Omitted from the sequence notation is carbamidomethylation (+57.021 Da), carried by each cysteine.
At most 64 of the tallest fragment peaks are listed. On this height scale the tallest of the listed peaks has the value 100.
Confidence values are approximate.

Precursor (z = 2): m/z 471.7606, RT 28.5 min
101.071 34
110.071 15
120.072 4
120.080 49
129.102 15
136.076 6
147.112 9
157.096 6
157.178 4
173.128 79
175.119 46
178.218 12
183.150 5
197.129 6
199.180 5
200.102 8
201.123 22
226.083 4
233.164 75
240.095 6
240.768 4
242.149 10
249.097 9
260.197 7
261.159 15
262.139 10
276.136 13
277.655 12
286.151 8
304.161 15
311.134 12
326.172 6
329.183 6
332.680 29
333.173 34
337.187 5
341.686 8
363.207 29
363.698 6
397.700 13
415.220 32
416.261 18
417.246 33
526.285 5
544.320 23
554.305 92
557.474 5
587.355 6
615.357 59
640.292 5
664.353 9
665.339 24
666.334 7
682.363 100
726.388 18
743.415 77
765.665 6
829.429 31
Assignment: LFQHLER (99%)
PTMs: none | Formula: C43H67N13O11 | Mass error: -1.8 ppm | Matched intensity: 56% | Backbone bonds with an ion: 6 of 6 | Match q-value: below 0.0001 | Protein: ATP-binding cassette sub-family A member 2 (ABCA2, Q9BZC7) | Taxon: Homo sapiens | Residues the ladder does not order: none
Annotated peaks: {"101.071": "imm. Q", "110.071": "imm. H", "120.080": "imm. F", "175.119": "y1", "233.164": "a2", "261.159": "b2", "276.136": "internal-FQ", "277.655": "y4++", "286.151": "y2-H2O", "304.161": "y2", "332.680": "y5-H2O++", "333.173": "y5-NH3++", "341.686": "y5++", "415.220": "y6++", "417.246": "y3", "554.305": "y4", "664.353": "y5-H2O", "665.339": "y5-NH3", "682.363": "y5", "829.429": "y6"}
Probable co-eluting peptide: SLQAQLQR/2 at m/z 472.27, with b2 201.123, b3 329.183, y3 416.261, y4 544.320, y5 615.357, y6 743.415

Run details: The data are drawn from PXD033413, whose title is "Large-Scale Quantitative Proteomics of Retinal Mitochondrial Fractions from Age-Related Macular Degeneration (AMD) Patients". The analysed material came from Homo sapiens. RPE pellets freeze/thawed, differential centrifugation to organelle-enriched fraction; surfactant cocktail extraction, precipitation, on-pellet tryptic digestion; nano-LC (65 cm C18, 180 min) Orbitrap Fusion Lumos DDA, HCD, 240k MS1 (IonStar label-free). Sample details: material: retinal pigment epithelium, organelle-enriched fraction; clinical group: no AMD (Minnesota Grading System stage 1). Proteolysis: trypsin. Instrument used: Orbitrap Fusion Lumos.